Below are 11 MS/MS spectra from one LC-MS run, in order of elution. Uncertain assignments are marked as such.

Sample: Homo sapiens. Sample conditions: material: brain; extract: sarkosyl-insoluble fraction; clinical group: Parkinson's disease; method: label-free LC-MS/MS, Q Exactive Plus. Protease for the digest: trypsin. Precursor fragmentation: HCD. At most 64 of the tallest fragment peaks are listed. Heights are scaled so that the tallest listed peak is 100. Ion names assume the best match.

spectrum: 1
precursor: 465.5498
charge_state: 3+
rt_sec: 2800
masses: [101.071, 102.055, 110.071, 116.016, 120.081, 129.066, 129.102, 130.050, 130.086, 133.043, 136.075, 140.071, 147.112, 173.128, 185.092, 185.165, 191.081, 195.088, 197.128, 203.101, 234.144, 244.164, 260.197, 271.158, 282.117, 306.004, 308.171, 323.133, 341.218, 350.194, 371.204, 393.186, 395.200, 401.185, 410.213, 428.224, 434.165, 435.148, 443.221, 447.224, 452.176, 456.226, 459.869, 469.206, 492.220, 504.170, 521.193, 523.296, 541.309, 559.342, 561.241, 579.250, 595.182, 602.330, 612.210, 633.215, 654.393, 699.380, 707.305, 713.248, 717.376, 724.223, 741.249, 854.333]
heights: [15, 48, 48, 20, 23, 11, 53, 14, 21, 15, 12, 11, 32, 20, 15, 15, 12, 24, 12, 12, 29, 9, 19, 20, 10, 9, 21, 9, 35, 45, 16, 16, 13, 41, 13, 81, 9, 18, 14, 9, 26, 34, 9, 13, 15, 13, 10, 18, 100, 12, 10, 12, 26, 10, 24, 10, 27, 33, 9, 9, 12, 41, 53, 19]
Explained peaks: 102.055 (immonium E), 110.071 (immonium H), 129.102 (y1-H2O), 130.086 (y1-NH3), 133.043 (immonium C(cam)), 147.112 (y1), 195.088 (int. GH), 234.144 (y2), 271.158 (y5^2), 282.117 (int. GHS), 308.171 (int. LGH), 323.133 (b3), 371.204 (y3), 410.213 (y4-H2O), 428.224 (y4), 434.165 (b4-H2O), 435.148 (b4-NH3), 452.176 (b4), 459.869 (precursor-NH3^3), 523.296 (y5-H2O), 541.309 (y5), 595.182 (b5-NH3), 612.210 (b5), 654.393 (y6), 724.223 (b6-NH3), 741.249 (b6), 854.333 (b7)
Top candidate: KGDEC[+57.0215]ELLGHSK and a sodium ion in place of a proton (+21.982 Da), position not fixed by the fragments - highly likely, 90%
Species: Homo sapiens

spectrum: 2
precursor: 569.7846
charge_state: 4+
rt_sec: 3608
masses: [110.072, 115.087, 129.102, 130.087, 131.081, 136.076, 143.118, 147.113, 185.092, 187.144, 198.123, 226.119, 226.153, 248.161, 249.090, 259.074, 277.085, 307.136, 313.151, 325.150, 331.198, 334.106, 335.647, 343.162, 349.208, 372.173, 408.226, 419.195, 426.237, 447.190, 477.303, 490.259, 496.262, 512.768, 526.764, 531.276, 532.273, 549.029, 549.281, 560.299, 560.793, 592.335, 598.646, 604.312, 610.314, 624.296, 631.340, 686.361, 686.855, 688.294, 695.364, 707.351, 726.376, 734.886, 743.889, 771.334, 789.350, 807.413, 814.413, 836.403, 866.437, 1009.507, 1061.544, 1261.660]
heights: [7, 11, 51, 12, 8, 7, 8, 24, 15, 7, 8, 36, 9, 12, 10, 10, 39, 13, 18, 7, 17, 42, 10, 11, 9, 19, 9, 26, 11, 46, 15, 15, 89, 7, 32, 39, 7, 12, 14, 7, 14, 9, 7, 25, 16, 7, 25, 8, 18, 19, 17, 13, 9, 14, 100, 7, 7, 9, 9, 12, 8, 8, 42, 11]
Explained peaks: 129.102 (y1-H2O), 130.087 (y1-NH3), 147.113 (y1), 185.092 (int. PS), 198.123 (int. PQ-CO), 226.119 (int. PQ), 226.153 (int. PK), 248.161 (y2), 249.090 (a2), 259.074 (b2-H2O), 277.085 (b2), 313.151 (int. PQS), 331.198 (y3-H2O), 334.106 (b3), 343.162 (int. PSGT), 349.208 (y3), 419.195 (a4), 426.237 (int. PQSL), 447.190 (b4), 477.303 (y4), 496.262 (y13^3), 531.276 (y9^2), 592.335 (y5), 610.314 (y17^3), 624.296 (b7-CH4SO), 631.340 (y11^2), 686.361 (y12-H2O^2), 686.855 (y12-NH3^2), 688.294 (b7), 695.364 (y12^2), 707.351 (y6), 734.886 (y13-H2O^2), 743.889 (y13^2), 771.334 (b8-H2O), 789.350 (b8), 814.413 (y15-NH3^2), 836.403 (y7), 866.437 (y16^2), 1061.544 (y9), 1261.660 (y11)
Top candidate: M[+15.9949]EGLPSGTPQSLPKEDDKTTK picked at isotope +1 - almost certain, 99%
Monoisotopic mass: 2274.1049 Da
Matched intensity: 77%
Species: Homo sapiens

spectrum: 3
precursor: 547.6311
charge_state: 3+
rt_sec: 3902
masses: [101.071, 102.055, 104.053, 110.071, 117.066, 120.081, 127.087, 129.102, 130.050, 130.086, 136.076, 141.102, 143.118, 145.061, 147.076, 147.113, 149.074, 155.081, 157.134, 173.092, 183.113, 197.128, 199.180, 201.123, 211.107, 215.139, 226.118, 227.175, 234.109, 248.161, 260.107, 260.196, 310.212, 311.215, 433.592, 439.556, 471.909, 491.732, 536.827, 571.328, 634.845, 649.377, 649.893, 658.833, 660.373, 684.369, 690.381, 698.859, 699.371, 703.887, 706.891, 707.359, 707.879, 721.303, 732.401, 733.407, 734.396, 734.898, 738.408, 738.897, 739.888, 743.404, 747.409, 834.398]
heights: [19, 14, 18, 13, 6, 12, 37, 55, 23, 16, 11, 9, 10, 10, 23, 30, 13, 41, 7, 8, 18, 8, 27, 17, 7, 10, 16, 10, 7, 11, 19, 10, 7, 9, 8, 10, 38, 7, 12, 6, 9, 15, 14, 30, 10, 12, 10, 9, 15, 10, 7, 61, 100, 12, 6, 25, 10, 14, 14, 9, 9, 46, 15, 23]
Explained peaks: 102.055 (immonium E), 120.081 (immonium F), 129.102 (y1-H2O), 130.086 (y1-NH3), 147.113 (y1), 199.180 (a2), 227.175 (b2), 439.556 (y11^3), 471.909 (y12^3), 571.328 (y5), 658.833 (y11^2), 698.859 (b12^2), 707.359 (y12^2)
Top candidate: LLPPDFEKEGNRPK picked at isotope +1 - more likely than not, 70%

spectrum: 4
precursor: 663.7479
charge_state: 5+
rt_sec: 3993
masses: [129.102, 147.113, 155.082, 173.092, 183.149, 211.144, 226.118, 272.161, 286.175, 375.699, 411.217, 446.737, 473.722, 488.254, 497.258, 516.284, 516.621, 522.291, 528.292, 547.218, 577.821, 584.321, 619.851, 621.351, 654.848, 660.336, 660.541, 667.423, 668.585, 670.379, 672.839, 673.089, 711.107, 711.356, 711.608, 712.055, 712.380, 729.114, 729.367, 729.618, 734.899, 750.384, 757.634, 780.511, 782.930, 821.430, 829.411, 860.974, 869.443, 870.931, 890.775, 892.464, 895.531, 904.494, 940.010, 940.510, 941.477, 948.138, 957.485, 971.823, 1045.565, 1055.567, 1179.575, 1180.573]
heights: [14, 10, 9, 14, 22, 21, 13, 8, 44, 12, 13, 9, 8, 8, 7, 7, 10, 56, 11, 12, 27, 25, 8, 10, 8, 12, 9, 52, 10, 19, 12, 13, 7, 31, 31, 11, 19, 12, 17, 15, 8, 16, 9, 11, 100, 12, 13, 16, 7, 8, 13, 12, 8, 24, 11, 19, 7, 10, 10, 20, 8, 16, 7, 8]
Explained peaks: 129.102 (y1-H2O), 147.113 (y1), 375.699 (b7^2), 411.217 (b8^2), 446.737 (b9^2), 488.254 (b10-H2O^2), 497.258 (b10^2), 522.291 (y15^3), 619.851 (y12^2), 621.351 (b6), 670.379 (y13^2), 712.055 (y22^3), 750.384 (b7), 782.930 (y15^2), 821.430 (b8), 860.974 (y17^2), 890.775 (b28^3), 892.464 (b9), 904.494 (y18^2), 940.010 (y19^2), 940.510 (y19^2 isotope), 971.823 (b31^3), 1179.575 (b12), 1180.573 (b12 isotope)
Top candidate: RPAPAQEAATEGPSAASGVPQTGPGREVAATRPK picked at isotope +2 - highly likely, 90%
Monoisotopic mass: 3311.6971 Da
Matched intensity: 42%
Species: Homo sapiens

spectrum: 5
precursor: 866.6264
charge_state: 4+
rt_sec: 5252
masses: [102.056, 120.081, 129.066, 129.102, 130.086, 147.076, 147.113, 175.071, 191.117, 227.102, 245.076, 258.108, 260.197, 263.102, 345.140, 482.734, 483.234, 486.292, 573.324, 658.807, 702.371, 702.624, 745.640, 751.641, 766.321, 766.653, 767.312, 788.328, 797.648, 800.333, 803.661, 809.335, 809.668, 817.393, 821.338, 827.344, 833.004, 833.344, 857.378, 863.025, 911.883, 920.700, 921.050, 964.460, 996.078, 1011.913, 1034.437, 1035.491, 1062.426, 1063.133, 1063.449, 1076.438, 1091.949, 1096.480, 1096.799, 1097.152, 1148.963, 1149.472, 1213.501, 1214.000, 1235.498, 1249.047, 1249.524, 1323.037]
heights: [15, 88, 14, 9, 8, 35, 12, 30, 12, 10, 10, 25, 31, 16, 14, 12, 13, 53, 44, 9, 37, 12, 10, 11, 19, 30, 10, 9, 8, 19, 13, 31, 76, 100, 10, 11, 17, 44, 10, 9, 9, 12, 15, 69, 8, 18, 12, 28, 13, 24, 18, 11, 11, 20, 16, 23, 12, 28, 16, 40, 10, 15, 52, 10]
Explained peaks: 102.056 (immonium E), 120.081 (immonium F), 129.066 (int. AG), 129.102 (y1-H2O), 130.086 (y1-NH3), 147.076 (a2), 147.113 (y1), 175.071 (b2), 227.102 (int. PE), 245.076 (int. DE), 258.108 (b3-H2O), 260.197 (y2), 263.102 (int. FD), 345.140 (b4-H2O), 482.734 (y8^2), 483.234 (y8^2 isotope), 486.292 (y4), 573.324 (y5), 702.371 (y6), 766.321 (b20^3), 766.653 (b20^3 isotope), 809.335 (b21^3), 809.668 (b21^3 isotope), 817.393 (y7), 833.004 (b22^3), 833.344 (b22^3 isotope), 964.460 (y8), 1035.491 (y9), 1213.501 (b21^2), 1214.000 (b21^2 isotope)
Top candidate: SSTSIDEDAGRRHSWHDEDDEAFDESPELK picked at isotope +3 - highly likely, 90%
Monoisotopic mass: 3459.4723 Da
Matched intensity: 66%
Species: Homo sapiens

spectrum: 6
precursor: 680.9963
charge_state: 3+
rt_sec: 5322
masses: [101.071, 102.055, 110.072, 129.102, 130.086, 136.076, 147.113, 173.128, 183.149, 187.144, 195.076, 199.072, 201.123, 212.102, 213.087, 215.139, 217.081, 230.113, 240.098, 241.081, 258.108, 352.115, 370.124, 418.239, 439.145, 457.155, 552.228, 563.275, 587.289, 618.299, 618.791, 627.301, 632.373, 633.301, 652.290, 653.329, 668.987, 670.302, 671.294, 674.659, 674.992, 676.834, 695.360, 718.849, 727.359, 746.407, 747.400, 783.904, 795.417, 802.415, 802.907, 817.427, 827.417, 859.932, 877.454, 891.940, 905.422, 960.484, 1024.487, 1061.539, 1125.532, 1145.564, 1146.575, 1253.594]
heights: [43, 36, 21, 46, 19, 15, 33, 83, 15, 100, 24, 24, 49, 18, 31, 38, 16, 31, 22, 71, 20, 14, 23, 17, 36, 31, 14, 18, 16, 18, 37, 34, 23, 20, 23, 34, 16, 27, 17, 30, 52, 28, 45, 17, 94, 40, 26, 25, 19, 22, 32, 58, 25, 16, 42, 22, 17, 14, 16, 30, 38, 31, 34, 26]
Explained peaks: 101.071 (a1), 102.055 (immonium E), 129.102 (y1-H2O), 130.086 (y1-NH3), 147.113 (y1), 173.128 (int. SI-CO), 187.144 (int. IT-CO), 199.072 (int. ES-H2O), 201.123 (int. SI), 215.139 (int. IT), 217.081 (int. ES), 230.113 (a2), 240.098 (b2-H2O), 241.081 (b2-NH3), 258.108 (b2), 370.124 (b3-NH3), 418.239 (y3), 457.155 (b4-NH3), 563.275 (y9^2), 618.299 (y10-H2O^2), 618.791 (y10-NH3^2), 627.301 (y10^2), 632.373 (y5), 670.302 (b6-H2O), 671.294 (b6-NH3), 674.659 (precursor-H2O^3), 674.992 (precursor-NH3^3), 676.834 (y11^2), 695.360 (y12-CH4SO^2), 718.849 (y12-NH3^2), 727.359 (y12^2), 746.407 (y6), 783.904 (y13^2), 795.417 (y14-CH4SO^2), 827.417 (y14^2), 877.454 (y7), 891.940 (y15^2), 960.484 (y8-CH4SO), 1024.487 (y8), 1061.539 (y9-CH4SO), 1125.532 (y9), 1253.594 (y10)
Top candidate: QEESITVQTM[+15.9949]MNTLRDK picked at isotope +1 - highly likely, 95%
Monoisotopic mass: 2038.9663 Da
Matched intensity: 73%
Species: Homo sapiens

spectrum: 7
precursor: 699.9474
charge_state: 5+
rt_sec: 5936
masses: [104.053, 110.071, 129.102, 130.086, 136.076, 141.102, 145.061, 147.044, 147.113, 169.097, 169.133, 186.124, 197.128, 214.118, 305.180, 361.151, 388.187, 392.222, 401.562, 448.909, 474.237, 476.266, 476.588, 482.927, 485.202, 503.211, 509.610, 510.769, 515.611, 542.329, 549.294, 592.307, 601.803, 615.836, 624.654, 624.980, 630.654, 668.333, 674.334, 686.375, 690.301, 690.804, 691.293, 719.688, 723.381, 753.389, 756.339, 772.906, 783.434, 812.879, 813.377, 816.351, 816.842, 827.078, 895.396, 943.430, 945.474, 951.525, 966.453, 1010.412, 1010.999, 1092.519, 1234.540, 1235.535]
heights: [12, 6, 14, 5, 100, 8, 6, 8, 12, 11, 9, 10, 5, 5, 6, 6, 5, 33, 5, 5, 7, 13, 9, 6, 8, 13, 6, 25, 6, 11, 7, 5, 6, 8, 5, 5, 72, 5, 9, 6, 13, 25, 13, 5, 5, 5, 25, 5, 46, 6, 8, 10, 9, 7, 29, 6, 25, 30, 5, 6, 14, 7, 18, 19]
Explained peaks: 104.053 (immonium M), 110.071 (immonium H), 129.102 (y1-H2O), 130.086 (y1-NH3), 136.076 (immonium Y), 141.102 (int. PA-CO), 145.061 (int. GS), 147.113 (y1), 169.097 (int. PA), 392.222 (y8^2), 448.909 (b12^3), 476.266 (y10^2), 510.769 (b9^2), 515.611 (b14^3), 542.329 (y5), 549.294 (b15^3), 592.307 (b16^3), 615.836 (b11^2), 630.654 (b17^3), 674.334 (b18^3), 686.375 (y7), 723.381 (b13^2), 772.906 (b14^2), 783.434 (y8), 945.474 (b17^2), 951.525 (y10), 1010.999 (b18^2), 1092.519 (b19^2)
Top candidate: RSRPEAVSHPLNTVTEDMYTN[+0.9840]GSPAPGSPAQVK picked at isotope +1 - about even, 55%; else RSRPEAVSHPLNTVTEDMYTNGSPAPGSPAQVK picked at isotope +2 - less likely, 35%
Either deamidation, or the instrument picked a heavier isotope.
Species: Homo sapiens

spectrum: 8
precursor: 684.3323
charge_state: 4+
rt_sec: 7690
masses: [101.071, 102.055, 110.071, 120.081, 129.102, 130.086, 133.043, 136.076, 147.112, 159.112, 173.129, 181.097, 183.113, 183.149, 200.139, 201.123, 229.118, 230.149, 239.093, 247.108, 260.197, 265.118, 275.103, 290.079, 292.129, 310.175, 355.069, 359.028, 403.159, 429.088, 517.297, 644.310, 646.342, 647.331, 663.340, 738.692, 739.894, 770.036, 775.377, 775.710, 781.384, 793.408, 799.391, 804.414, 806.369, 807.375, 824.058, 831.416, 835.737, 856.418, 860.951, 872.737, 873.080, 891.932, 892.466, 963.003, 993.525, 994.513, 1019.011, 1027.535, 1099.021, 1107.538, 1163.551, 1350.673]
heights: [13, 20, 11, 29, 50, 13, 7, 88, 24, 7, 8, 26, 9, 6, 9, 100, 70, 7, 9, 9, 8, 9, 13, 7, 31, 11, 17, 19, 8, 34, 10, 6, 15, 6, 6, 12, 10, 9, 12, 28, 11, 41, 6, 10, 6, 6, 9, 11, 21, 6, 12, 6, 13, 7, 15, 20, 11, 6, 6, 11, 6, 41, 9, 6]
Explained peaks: 101.071 (immonium Q), 102.055 (immonium E), 120.081 (immonium F), 129.102 (y1-H2O), 130.086 (y1-NH3), 133.043 (immonium C(cam)), 136.076 (immonium Y), 147.112 (y1), 201.123 (a2), 229.118 (b2), 260.197 (y2), 290.079 (int. C[+57.0215]E), 292.129 (int. YQ), 517.297 (y4), 646.342 (y5), 738.692 (y18^3), 739.894 (y12^2), 781.384 (y19^3), 793.408 (y6), 804.414 (y13^2), 835.737 (y20^3), 860.951 (y14^2), 892.466 (y7), 963.003 (y16^2), 993.525 (y8), 1019.011 (y17-NH3^2), 1027.535 (y17^2), 1099.021 (y18-NH3^2), 1107.538 (y18^2), 1350.673 (y11)
Top candidate: VEYQC[+57.0215]EGFLEKNKDTVFEEQIK picked at isotope +1 - almost certain, 99%
Monoisotopic mass: 2732.3003 Da
Matched intensity: 66%
Species: Homo sapiens

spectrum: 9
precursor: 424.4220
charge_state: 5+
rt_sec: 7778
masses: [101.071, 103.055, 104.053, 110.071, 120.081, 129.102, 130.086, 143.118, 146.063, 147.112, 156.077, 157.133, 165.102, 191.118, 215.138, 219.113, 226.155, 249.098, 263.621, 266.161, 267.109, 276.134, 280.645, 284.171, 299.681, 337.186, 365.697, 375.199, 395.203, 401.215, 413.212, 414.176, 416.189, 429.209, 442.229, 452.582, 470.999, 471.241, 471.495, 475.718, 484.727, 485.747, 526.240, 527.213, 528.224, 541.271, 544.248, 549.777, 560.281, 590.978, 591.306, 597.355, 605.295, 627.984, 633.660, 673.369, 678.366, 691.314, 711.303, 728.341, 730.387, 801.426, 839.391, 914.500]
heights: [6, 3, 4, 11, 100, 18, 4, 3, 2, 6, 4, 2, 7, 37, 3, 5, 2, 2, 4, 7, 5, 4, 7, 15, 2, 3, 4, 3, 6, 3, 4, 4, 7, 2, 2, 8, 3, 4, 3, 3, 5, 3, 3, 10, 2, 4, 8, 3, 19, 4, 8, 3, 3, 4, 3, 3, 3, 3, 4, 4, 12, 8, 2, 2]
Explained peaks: 101.071 (immonium Q), 110.071 (immonium H), 120.081 (immonium F), 129.102 (y1-H2O), 130.086 (y1-NH3), 147.112 (y1), 191.118 (a2), 219.113 (b2), 249.098 (int. EH-H2O), 266.161 (y2-H2O), 267.109 (int. EH), 276.134 (int. FQ), 280.645 (y4^2), 284.171 (y2), 337.186 (y5^2), 365.697 (y6^2), 395.203 (y3-H2O), 401.215 (y7^2), 413.212 (y3), 414.176 (int. FEH), 416.189 (b4-H2O), 442.229 (int. PSKE), 452.582 (y12^3), 560.281 (y4), 590.978 (y16^3), 633.660 (y17^3), 673.369 (y5), 678.366 (y12^2), 730.387 (y6), 801.426 (y7), 914.500 (y8)
Top candidate: AFQSGRDPSKELAGLFEHK picked at isotope +1 - almost certain, 99%
Monoisotopic mass: 2116.0702 Da
Matched intensity: 72%
Species: Homo sapiens

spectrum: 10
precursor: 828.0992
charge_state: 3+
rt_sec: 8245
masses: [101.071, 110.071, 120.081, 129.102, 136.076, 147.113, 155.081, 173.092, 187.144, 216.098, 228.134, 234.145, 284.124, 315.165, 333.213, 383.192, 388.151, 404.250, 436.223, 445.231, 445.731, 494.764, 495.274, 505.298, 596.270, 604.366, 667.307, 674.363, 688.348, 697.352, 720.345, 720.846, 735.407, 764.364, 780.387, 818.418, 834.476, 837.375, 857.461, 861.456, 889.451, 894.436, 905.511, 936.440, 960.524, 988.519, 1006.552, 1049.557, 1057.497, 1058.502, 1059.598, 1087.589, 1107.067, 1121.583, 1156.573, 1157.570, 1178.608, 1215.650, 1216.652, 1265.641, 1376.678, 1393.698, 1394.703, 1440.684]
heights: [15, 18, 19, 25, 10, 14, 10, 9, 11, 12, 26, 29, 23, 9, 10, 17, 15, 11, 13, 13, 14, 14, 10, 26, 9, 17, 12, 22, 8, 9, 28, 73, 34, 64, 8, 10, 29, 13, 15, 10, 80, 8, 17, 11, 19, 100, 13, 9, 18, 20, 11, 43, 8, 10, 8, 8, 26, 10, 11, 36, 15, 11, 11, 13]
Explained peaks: 101.071 (immonium Q), 120.081 (immonium F), 129.102 (y1-H2O), 147.113 (y1), 155.081 (int. TA-H2O), 173.092 (int. TA), 216.098 (int. QS), 228.134 (int. VQ), 234.145 (y2), 315.165 (int. VQS), 333.213 (y3), 404.250 (y4), 436.223 (b9-H2O^2), 445.231 (b9^2), 445.731 (b9^2 isotope), 494.764 (b10^2), 495.274 (y10-NH3^2), 505.298 (y5), 604.366 (y6), 674.363 (b6), 688.348 (y14-H2O^2), 697.352 (y14^2), 735.407 (y7), 818.418 (b8), 834.476 (y8), 861.456 (a9), 889.451 (b9), 905.511 (y9), 960.524 (a10), 988.519 (b10), 1006.552 (y10), 1059.598 (a11), 1087.589 (b11), 1121.583 (y11), 1178.608 (y12), 1215.650 (b12), 1216.652 (b12 isotope), 1265.641 (y13), 1376.678 (y14-NH3), 1393.698 (y14), 1394.703 (y14 isotope)
Top candidate: LARFADGSAVVQSGDTAVMVTAVSK picked at isotope +2 - almost certain, 99%
Monoisotopic mass: 2479.2741 Da
Matched intensity: 67%
Species: Homo sapiens

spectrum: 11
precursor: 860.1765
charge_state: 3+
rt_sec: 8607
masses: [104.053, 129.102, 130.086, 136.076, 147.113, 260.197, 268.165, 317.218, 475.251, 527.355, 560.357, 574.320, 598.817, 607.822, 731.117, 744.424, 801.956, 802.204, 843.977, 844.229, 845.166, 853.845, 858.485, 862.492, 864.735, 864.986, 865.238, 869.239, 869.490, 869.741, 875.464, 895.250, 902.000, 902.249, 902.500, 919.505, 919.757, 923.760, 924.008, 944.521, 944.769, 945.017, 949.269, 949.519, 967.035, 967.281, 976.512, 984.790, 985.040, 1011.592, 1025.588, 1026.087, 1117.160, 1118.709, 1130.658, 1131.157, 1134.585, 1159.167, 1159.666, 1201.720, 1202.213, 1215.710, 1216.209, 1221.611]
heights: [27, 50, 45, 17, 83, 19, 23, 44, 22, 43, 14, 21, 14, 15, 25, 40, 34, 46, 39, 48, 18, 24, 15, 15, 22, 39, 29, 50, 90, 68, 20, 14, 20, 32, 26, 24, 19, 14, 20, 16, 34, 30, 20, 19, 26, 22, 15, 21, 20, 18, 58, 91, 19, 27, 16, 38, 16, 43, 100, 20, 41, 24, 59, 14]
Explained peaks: 129.102 (y1-H2O), 130.086 (y1-NH3), 147.113 (y1), 260.197 (y2), 268.165 (int. PLG), 317.218 (y3), 527.355 (y5), 607.822 (b12-H2O^2), 1025.588 (b19^2), 1026.087 (b19^2 isotope), 1118.709 (y10), 1130.658 (b21^2), 1131.157 (b21^2 isotope), 1159.167 (b22^2), 1159.666 (b22^2 isotope), 1215.710 (b23^2), 1216.209 (b23^2 isotope)
Top candidate: VTGETRVLSSTTLLPRQPLPLGIK picked at isotope +2 - about even, 60%